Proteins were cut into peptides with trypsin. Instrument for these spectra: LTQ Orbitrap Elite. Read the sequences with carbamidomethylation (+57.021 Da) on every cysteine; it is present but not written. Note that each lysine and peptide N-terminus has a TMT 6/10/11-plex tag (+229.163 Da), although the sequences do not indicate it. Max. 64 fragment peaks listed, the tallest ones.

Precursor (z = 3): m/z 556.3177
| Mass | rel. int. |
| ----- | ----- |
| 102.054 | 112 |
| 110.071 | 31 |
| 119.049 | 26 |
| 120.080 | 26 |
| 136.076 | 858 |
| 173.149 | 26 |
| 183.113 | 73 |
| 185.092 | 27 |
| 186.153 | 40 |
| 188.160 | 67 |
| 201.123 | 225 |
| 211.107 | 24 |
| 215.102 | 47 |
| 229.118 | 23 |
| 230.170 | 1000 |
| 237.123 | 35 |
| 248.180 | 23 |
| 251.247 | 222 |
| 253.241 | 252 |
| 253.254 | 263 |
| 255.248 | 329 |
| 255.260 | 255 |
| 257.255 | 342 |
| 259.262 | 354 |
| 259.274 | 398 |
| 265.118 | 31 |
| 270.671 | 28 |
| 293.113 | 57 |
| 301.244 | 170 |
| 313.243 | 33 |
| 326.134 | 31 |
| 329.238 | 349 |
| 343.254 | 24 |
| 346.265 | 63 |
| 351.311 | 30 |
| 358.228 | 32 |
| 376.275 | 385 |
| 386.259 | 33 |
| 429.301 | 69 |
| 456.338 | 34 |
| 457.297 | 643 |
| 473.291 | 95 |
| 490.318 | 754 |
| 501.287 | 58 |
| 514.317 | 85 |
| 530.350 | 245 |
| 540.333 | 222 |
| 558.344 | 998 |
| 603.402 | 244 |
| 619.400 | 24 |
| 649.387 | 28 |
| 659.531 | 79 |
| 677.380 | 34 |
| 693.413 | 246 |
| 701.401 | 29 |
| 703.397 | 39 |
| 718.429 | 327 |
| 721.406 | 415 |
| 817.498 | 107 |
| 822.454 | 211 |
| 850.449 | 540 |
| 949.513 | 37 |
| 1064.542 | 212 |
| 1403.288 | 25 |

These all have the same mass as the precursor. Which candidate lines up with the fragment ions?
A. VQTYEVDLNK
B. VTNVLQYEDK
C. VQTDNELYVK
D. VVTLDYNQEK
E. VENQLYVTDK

The answer is A, VQTYEVDLNK.

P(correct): 99%
Fragment assignments: 376.275: y1, 490.318: y2, 603.402: y3, 718.429: y4, 817.498: y5, 329.238: b1, 457.297: b2, 558.344: b3, 721.406: b4, 850.449: b5, 949.513: b6, 1064.542: b7, 473.291: y2-NH3, 701.401: y4-NH3, 540.333: b3-H2O, 703.397: b4-H2O, 301.244: a1, 429.301: a2, 530.350: a3, 693.413: a4, 822.454: a5, 201.123: internal-EV-CO, 211.107: internal-EV-H2O, 215.102: internal-VD, 229.118: internal-EV, 237.123: internal-TY-CO, 265.118: internal-TY, 293.113: internal-YE, 102.054: imm(E), 136.076: imm(Y), 230.170: whole tag